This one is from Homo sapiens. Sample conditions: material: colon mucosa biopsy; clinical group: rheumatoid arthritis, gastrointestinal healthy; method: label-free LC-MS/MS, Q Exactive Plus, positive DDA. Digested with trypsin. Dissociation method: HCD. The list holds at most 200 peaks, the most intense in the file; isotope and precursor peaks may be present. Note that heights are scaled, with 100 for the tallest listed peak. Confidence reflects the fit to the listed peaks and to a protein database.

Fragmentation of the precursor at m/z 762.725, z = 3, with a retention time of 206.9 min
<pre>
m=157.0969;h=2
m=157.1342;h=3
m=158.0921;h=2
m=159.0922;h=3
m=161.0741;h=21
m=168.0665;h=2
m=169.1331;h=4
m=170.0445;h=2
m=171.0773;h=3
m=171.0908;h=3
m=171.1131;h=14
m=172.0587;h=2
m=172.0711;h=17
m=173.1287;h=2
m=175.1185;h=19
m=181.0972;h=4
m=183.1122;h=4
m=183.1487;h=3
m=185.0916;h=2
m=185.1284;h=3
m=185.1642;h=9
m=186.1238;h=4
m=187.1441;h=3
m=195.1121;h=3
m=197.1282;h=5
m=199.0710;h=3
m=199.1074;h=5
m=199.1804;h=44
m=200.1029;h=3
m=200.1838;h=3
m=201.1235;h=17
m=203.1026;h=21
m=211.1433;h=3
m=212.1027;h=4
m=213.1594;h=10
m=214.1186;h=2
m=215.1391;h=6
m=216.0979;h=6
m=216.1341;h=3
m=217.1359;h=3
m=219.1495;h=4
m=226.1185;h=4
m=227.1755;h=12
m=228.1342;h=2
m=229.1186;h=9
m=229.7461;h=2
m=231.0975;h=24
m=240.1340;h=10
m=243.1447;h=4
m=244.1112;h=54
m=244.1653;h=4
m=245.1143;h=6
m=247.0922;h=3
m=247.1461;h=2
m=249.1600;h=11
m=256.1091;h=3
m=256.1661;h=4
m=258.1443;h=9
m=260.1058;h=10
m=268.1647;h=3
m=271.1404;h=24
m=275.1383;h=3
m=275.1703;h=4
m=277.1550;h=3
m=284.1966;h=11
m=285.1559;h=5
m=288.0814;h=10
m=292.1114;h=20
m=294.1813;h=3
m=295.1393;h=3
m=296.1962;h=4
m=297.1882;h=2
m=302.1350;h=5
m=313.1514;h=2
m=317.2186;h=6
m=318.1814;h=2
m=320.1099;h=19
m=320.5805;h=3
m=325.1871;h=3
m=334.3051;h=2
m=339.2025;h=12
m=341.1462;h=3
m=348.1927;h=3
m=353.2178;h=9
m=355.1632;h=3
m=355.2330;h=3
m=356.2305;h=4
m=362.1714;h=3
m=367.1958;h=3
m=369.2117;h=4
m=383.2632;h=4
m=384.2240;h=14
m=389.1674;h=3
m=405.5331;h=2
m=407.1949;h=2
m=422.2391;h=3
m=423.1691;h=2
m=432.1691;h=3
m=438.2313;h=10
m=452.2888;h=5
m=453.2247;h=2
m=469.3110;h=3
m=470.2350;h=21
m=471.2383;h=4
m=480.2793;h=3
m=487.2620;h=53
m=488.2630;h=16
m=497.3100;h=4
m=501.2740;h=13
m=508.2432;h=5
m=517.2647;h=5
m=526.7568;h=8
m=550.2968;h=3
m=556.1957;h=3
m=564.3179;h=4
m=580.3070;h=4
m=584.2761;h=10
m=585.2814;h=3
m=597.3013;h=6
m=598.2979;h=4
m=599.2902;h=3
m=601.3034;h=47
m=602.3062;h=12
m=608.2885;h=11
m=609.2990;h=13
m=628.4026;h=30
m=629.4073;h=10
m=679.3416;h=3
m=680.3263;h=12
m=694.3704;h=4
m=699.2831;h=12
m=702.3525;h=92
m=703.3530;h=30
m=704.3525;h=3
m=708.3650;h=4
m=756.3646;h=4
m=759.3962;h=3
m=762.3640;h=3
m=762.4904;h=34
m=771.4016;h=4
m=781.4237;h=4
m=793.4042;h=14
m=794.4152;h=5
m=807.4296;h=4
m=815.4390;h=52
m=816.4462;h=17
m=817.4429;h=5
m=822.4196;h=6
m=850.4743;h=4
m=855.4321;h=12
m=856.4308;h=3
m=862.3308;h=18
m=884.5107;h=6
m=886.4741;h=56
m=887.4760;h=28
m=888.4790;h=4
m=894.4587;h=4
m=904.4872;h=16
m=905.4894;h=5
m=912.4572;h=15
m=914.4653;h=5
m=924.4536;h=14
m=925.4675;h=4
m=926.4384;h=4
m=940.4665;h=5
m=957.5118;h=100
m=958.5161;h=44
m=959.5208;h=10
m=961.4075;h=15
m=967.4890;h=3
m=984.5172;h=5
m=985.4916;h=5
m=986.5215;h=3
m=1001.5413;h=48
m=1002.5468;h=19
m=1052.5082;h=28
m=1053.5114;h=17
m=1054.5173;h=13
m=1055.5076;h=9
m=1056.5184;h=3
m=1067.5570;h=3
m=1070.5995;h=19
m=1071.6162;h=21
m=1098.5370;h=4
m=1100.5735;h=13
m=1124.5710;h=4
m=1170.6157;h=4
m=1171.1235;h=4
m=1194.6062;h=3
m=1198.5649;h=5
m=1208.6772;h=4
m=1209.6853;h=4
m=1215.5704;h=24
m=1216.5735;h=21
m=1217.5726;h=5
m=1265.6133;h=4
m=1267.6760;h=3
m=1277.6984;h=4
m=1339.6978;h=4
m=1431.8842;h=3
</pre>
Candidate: TEASKYIMQYIAAITNPSQR with an M+1 precursor [90%]
Mods: none; Elemental formula: C100H161N27O32S; Monoisotopic mass: 2284.1522 Da; Share of listed intensity explained: 48%; Protein's organism: Homo sapiens; Neutral mass: 2285.153 Da (M+1 peak)
Fragment matches: 157.0969 -> int(PS-CO); 157.1342 -> int(IA-CO); 158.0921 -> y1-NH3; 175.1185 -> y1; 185.0916 -> int(PS); 185.1284 -> int(IA); 187.1441 -> int(IT-CO); 197.1282 -> int(IT-H2O); 203.1026 -> a2; 212.1027 -> int(NP); 215.1391 -> int(IT); 216.0979 -> int(TN); 216.1341 -> int(SK); 231.0975 -> b2; 249.1600 -> int(YI-CO); 256.1661 -> int(IAA); 260.1058 -> int(MQ); 277.1550 -> int(YI); 295.1393 -> int(TNP-H2O); 302.1350 -> b3; 313.1514 -> int(TNP); 348.1927 -> int(YIA); 389.1674 -> b4; 423.1691 -> int(MQY); 470.2350 -> y4-NH3; 471.2383 -> y4-NH3 iso1; 487.2620 -> y4; 488.2630 -> y4 iso1; 517.2647 -> b5; 526.7568 -> b9(2+); 584.2761 -> y5-NH3; 585.2814 -> y5-NH3 iso1; 599.2902 -> b10-H2O(2+); 601.3034 -> y5; 602.3062 -> y5 iso1; 608.2885 -> b10(2+); 680.3263 -> b6; 702.3525 -> y6; 703.3530 -> y6 iso1; 704.3525 -> y6 iso2; 793.4042 -> b7; 815.4390 -> y7; 816.4462 -> y7 iso1; 817.4429 -> y7 iso2; 886.4741 -> y8; 887.4760 -> y8 iso1; 888.4790 -> y8 iso2; 924.4536 -> b8; 957.5118 -> y9; 958.5161 -> y9 iso1; 959.5208 -> y9 iso2; 1052.5082 -> b9; 1053.5114 -> b9 iso1; 1054.5173 -> b9 iso2; 1070.5995 -> y10; 1215.5704 -> b10; 1216.5735 -> b10 iso1; 1217.5726 -> b10 iso2